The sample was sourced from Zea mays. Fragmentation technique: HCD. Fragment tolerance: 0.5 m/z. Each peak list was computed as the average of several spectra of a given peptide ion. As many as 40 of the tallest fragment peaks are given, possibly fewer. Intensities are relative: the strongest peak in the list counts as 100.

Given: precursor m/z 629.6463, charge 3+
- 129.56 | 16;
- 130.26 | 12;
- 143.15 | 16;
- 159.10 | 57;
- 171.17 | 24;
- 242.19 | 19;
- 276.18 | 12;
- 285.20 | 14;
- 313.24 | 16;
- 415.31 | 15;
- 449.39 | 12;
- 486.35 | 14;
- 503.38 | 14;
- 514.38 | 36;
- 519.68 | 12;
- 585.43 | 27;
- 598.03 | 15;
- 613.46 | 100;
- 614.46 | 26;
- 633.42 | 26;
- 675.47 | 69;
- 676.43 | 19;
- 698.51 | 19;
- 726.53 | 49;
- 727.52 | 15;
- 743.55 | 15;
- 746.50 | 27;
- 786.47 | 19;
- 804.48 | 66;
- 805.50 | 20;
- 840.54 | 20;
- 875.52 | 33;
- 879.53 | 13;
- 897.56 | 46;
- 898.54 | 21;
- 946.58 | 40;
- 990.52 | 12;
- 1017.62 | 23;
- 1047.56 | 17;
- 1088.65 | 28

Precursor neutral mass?
Mass (neutral) 1885.917 Da, computed as (m/z − 1.00728) × 3.

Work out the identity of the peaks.
| m/z | ion |
|---|---|
| 276.18 | y2 |
| 503.38 | y4 |
| 675.47 | y6 |
| 804.48 | y7 |
| 990.52 | y8 |
| 1047.56 | y9 |
| 415.31 | b3 |
| 514.38 | b4 |
| 613.46 | b5 |
| 726.53 | b6 |
| 840.54 | b7 |
| 897.56 | b8 |
| 449.39 | b8^2+ |
| 786.47 | y7-18 |
| 879.53 | b8-18 |
| 598.03 | b10-18^2+ |
| 585.43 | a5 |
| 698.51 | a6 |
| 486.35 | y4-17 or a4 |
| 159.10 | immonium W |
| 614.46 | b5 13C |
| 676.43 | y6 13C |
| 727.52 | b6 13C |
| 805.50 | y7 13C |
| 898.54 | b8 13C |

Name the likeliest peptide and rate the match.
REEVVINGWEGDQVEK (very high, 99%)

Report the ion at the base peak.
The peak at m/z 613.46 belongs to b5, i.e. the first 5 residues (REEVV), charge 1+.